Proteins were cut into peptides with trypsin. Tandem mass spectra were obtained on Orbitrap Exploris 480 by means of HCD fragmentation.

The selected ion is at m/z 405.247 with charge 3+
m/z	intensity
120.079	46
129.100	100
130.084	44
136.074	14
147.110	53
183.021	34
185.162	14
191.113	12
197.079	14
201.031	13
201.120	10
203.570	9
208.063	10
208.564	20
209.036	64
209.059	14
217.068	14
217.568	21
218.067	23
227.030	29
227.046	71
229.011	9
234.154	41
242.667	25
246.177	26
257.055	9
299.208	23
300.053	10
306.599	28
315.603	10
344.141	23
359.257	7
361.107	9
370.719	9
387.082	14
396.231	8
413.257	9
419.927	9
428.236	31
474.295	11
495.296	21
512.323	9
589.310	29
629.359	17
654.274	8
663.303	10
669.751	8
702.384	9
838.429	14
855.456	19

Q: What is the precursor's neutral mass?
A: M = (m/z − 1.00728) × 3 = 1212.719 Da.

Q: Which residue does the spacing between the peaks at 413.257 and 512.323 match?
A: Gap: 99.066 | Match: valine (V) | Residue mass: 99.068

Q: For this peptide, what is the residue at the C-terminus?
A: Lysine, i.e. K.

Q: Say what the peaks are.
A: [(129.100, "y(1)-H2O"), (130.084, "y(1)-NH3"), (147.110, "y(1)"), (246.177, "y(2)"), (344.141, "int IDD"), (359.257, "y(3)"), (370.719, "b(6)^2+"), (396.231, "b(3)-NH3"), (413.257, "b(3)"), (428.236, "b(7)^2+"), (495.296, "b(4)-NH3"), (512.323, "b(4)"), (589.310, "y(5)"), (702.384, "y(6)"), (838.429, "b(7)-NH3"), (855.456, "b(7)")]

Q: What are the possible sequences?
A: KRQVIDDIVK - 99%

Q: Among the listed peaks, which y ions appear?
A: y1, y2, y3, y5 and y6.

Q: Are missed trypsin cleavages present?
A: The number of missed sites is 2: after K1 and R2.